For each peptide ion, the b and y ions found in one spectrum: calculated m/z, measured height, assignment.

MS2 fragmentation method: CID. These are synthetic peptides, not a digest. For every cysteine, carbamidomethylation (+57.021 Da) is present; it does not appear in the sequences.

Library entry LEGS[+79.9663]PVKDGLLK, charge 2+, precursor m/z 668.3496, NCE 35
[243.13, 24][b2]  [260.20, 27][y2]
[300.16, 5][b3]  [337.22, 4][y6++]
[373.28, 8][y3]  [386.75, 6][y7++]
[396.19, 2][b7++]  [430.30, 100][y4]
[435.28, 12][y8++]  [453.70, 6][b8++]
[467.15, 10][b4]  [482.21, 9][b9++]
[518.78, 12][y9++]  [538.75, 8][b10++]
[545.33, 63][y5]  [547.29, 99][y10++]
[595.30, 9][b11++]  [611.81, 38][y11++]
[673.42, 13][y6]  [772.49, 6][y7]
[791.37, 21][b7]  [869.55, 97][y8]
[906.40, 29][b8]  [963.42, 10][b9]
[1036.54, 3][y9]  [1076.50, 18][b10]
[1093.57, 19][y10]  [1189.59, 45][b11]

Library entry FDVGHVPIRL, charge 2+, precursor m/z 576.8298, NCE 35
[263.10, 4][b2]  [288.20, 3][y2]
[362.17, 1][b3]  [367.74, 17][y6++]
[396.25, 13][y7++]  [401.29, 2][y3]
[419.19, 2][b4]  [445.78, 60][y8++]
[498.34, 100][y4]  [503.30, 6][y9++]
[511.28, 23][b9++]  [556.25, 18][b5]
[597.41, 32][y5]  [655.32, 42][b6]
[734.47, 9][y6]  [791.49, 15][y7]
[865.46, 2][b8]  [890.56, 3][y8]

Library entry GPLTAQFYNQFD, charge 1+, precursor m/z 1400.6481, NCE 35
[440.25, 2][b5]  [523.21, 3][y4]
[568.31, 7][b6]  [686.28, 4][y5]
[715.38, 22][b7]  [833.35, 20][y6]
[878.44, 40][b8]  [961.41, 21][y7]
[992.48, 36][b9]  [1032.44, 14][y8]
[1120.54, 81][b10]  [1133.49, 13][y9]
[1246.57, 4][y10]  [1267.61, 100][b11]
[1343.63, 2][y11]

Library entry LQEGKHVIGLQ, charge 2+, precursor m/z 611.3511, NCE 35
[242.15, 22][b2]  [260.16, 8][y2]
[317.18, 13][y3]  [371.19, 10][b3]
[396.72, 4][b7++]  [397.75, 2][y7++]
[426.26, 2][y8++]  [428.21, 4][b4]
[430.27, 24][y4]  [453.26, 8][b8++]
[481.77, 42][b9++]  [490.78, 14][y9++]
[529.33, 17][y5]  [538.32, 100][b10++]
[554.81, 12][y10++]  [556.31, 13][b5]
[666.39, 15][y6]  [693.37, 2][b6]
[792.44, 41][b7]  [794.49, 7][y7]
[851.51, 31][y8]  [905.52, 79][b8]
[962.54, 21][b9]  [980.55, 54][y9]
[1075.63, 48][b10]

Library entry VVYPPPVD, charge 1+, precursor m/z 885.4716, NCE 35
[330.17, 4][y3]  [427.22, 17][y4]
[524.27, 100][y5]  [687.33, 18][y6]
[752.43, 6][b7]

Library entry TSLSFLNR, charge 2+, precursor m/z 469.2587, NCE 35
[175.12, 3][y1]  [189.09, 24][b2]
[289.16, 18][y2]  [302.17, 7][b3]
[375.22, 26][y6++]  [389.20, 17][b4]
[402.25, 36][y3]  [418.73, 4][y7++]
[536.27, 8][b5]  [549.31, 46][y4]
[636.35, 100][y5]  [649.36, 5][b6]
[749.43, 80][y6]  [763.40, 2][b7]
[836.46, 3][y7]

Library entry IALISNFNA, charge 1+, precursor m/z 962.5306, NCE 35
[298.21, 3][b3]  [351.17, 8][y3]
[411.30, 6][b4]  [465.21, 7][y4]
[498.33, 12][b5]  [552.24, 48][y5]
[612.37, 25][b6]  [665.33, 31][y6]
[759.44, 100][b7]  [778.41, 47][y7]
[849.45, 3][y8]  [873.48, 92][b8]

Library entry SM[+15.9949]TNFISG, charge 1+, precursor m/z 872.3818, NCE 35
[336.12, 2][b3]  [423.22, 1][y4]
[450.17, 5][b4]  [537.27, 3][y5]
[597.23, 45][b5]  [638.31, 9][y6]
[710.32, 100][b6]  [785.35, 2][y7]
[797.35, 34][b7]

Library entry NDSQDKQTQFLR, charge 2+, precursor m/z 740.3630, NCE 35
[288.20, 13][y2]  [435.27, 48][y3]
[460.77, 1][y7++]  [518.28, 12][y8++]
[563.33, 28][y4]  [596.77, 1][b10++]
[625.83, 9][y10++]  [653.31, 3][b11++]
[664.38, 53][y5]  [683.34, 100][y11++]
[688.29, 16][b6]  [792.44, 41][y6]
[816.35, 14][b7]  [917.40, 8][b8]
[920.53, 1][y7]  [1035.56, 8][y8]
[1045.45, 17][b9]  [1192.52, 9][b10]
[1305.61, 18][b11]